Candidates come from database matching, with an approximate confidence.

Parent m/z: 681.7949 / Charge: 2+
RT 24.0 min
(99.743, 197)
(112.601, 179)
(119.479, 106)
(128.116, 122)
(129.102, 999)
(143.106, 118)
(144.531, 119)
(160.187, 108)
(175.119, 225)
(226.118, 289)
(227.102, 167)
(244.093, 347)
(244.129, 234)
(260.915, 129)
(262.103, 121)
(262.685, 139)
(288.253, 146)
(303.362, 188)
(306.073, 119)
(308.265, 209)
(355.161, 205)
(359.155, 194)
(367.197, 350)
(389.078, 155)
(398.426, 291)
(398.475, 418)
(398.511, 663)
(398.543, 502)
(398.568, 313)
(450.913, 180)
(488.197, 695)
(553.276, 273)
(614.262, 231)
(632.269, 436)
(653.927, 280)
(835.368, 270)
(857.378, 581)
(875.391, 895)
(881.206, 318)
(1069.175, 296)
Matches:
1. DKDDC[+57.0215]KLPEQD (0.90)
Modified residues: carbamidomethylation on C5 | Formula: C54H87N15O24S | Error: -1.2 ppm | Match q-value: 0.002 | Protein: Sulfhydryl oxidase (A0A3Q0KJX9) | Protein positions: 158-168 | Observed mass: 1361.575 Da | Stretches of unproven order: D1-K2, D4-L7, P8-E9, Q10-D11
Peak assignments: [(875.391, "b7"), (488.197, "y4"), (857.378, "b7-H2O"), (244.093, "y2-H2O"), (226.118, "b2-H2O"), (244.129, "b2"), (355.161, "internal PEQ"), (359.155, "b3"), (227.102, "b2-NH3"), (262.103, "y2")]

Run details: Sampled organism(s): Schistosoma mansoni. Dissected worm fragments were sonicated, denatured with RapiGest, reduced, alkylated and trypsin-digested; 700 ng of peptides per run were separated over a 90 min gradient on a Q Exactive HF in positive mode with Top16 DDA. enzyme=trypsin. The instrument in this experiment was Q Exactive HF.